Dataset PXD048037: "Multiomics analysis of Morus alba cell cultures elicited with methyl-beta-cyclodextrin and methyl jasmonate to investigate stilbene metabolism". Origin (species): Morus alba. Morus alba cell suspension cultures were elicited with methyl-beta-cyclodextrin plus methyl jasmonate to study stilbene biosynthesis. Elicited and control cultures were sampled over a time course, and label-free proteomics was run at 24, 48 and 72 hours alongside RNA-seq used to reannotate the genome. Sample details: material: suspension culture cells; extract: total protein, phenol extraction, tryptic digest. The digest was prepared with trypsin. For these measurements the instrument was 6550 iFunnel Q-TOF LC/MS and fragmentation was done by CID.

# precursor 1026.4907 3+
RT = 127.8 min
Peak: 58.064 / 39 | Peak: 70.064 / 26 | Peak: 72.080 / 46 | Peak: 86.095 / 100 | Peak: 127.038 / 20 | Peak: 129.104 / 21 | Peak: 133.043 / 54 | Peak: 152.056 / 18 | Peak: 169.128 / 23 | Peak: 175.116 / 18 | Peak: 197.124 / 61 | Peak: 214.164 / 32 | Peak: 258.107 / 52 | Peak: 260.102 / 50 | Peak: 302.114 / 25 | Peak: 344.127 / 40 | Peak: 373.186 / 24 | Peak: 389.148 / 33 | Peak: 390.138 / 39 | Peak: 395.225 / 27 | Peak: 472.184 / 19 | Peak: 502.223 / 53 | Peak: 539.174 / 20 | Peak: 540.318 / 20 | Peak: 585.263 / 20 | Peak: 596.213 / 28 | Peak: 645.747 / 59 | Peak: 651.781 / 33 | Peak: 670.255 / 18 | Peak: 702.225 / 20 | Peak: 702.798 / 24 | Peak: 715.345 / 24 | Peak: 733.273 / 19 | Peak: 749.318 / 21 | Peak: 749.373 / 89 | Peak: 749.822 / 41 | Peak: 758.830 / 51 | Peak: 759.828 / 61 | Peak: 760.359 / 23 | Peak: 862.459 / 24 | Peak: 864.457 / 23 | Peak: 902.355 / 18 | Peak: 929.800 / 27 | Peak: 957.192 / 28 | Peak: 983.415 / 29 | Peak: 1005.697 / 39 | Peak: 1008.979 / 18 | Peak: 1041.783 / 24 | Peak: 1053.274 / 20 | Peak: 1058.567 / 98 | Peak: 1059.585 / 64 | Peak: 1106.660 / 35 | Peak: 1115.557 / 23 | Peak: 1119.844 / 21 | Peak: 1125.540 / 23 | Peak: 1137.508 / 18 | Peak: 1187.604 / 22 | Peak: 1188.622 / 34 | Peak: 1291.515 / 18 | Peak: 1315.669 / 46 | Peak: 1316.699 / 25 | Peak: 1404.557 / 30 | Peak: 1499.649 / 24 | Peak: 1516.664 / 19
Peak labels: 175.116 is y1 +R; 749.373 is y6; 862.459 is y7 +L; 1058.567 is y9 +PV; 1187.604 is y10 +E; 1315.669 is y11 +Q; 1115.557 is y19++; 733.273 is b6; 197.124 is b2-H2O; 70.064 is Imm-P; 72.080 is Imm-V; 86.095 is Imm-L/I; 133.043 is Imm-C(cam)
Likeliest peptide: TLC[+57.0215]EDNDPMDVLVLM[+15.9949]QEPVLPGC[+57.0215]FLR
P(correct): 0.85
Lower-ranked matches: TLC[+57.0215]EDNDPM[+15.9949]DVLVLMQEPVLPGC[+57.0215]FLR, 0.05
Elemental formula: C132H213N33O43S4
Calculated monoisotopic mass: 3076.4378 Da
Precursor mass error: +4.1 ppm
Bonds covered: 8 of 25
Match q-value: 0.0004